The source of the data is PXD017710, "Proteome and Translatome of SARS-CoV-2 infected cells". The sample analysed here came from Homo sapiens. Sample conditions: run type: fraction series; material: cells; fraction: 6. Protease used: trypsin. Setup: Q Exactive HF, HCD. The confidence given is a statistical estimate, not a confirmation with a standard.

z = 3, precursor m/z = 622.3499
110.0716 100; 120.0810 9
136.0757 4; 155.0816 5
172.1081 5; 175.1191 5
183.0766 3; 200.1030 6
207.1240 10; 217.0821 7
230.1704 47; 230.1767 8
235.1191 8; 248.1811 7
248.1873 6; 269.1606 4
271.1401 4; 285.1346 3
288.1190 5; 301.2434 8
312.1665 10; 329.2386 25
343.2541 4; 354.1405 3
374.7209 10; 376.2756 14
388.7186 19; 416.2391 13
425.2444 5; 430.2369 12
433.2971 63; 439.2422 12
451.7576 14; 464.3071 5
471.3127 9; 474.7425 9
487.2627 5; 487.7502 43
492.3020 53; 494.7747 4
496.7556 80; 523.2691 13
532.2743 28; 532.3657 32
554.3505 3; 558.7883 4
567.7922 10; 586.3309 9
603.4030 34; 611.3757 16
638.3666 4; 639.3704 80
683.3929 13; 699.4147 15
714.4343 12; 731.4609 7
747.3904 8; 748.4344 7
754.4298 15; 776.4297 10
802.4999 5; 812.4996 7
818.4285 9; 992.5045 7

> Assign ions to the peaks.
376.2756 -> y1, 433.2971 -> y2, 532.3657 -> y3, 603.4030 -> y4, 731.4609 -> y5, 802.4999 -> y6, 329.2386 -> b1, 492.3020 -> b2, 639.3704 -> b3, 776.4297 -> b4, 388.7186 -> b4^2, 439.2422 -> b5^2, 992.5045 -> b6, 496.7556 -> b6^2, 532.2743 -> b7^2, 567.7922 -> b8^2, 714.4343 -> y5-17, 430.2369 -> b5-18^2, 487.7502 -> b6-18^2, 523.2691 -> b7-18^2, 558.7883 -> b8-18^2, 301.2434 -> a1, 464.3071 -> a2, 611.3757 -> a3, 748.4344 -> a4, 172.1081 -> int. AQ-28, 200.1030 -> int. AQ, 217.0821 -> int. TD, 271.1401 -> int. AAQ, 285.1346 -> int. FH, 288.1190 -> int. TDA, 354.1405 -> int. HTD, 110.0716 -> immonium H, 120.0810 -> immonium F, 136.0757 -> immonium Y, 230.1704 -> intact tag

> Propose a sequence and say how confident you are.
(tmt)-VYFHTDAAQAVGK(tmt) (99%)
Likely interfering peptide: (tmt)-LQM(ox)EAPHIIVGTPGR [z=3] - 175.1191 -> y1, 471.3127 -> b2, 487.2627 -> y5, 586.3309 -> y6, 699.4147 -> y7, 747.3904 -> b4, 812.4996 -> y8, 818.4285 -> b5